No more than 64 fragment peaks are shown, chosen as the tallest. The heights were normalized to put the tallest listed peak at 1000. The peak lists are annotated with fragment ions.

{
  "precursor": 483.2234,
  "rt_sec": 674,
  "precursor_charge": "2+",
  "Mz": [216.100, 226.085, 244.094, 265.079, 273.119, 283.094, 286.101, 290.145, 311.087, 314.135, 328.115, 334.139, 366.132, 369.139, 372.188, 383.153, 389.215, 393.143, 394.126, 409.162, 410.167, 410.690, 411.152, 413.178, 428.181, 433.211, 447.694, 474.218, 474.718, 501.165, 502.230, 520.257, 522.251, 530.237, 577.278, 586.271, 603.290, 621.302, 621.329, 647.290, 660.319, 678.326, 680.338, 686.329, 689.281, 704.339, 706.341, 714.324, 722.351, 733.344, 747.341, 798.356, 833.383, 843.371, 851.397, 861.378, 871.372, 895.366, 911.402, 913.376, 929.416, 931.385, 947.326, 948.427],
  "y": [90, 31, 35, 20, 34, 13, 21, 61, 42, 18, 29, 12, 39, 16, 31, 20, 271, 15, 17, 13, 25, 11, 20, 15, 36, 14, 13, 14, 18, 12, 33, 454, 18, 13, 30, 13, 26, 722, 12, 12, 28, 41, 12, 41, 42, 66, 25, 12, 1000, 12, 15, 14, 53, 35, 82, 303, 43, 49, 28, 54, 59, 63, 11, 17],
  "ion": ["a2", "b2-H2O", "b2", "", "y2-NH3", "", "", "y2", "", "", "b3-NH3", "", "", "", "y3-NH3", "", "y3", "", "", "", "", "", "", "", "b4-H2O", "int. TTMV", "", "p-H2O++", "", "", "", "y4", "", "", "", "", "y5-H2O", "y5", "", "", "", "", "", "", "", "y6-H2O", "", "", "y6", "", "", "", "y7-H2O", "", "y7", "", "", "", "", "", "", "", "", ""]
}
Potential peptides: {"NETTMVDR": 0.99}
Chemical formula: C37H64N12O16S; Precursor error: +4.0 ppm; Backbone bonds with an ion: 6 of 7; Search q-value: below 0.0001; From protein: Small ribosomal subunit protein uS7 (rpsG, Q57CQ4); Residues: 112-119; Stretches of unproven order: D7-R8

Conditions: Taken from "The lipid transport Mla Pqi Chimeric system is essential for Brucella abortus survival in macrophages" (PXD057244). organism=Brucella abortus. The digesting enzyme was trypsin. MS used: timsTOF Pro.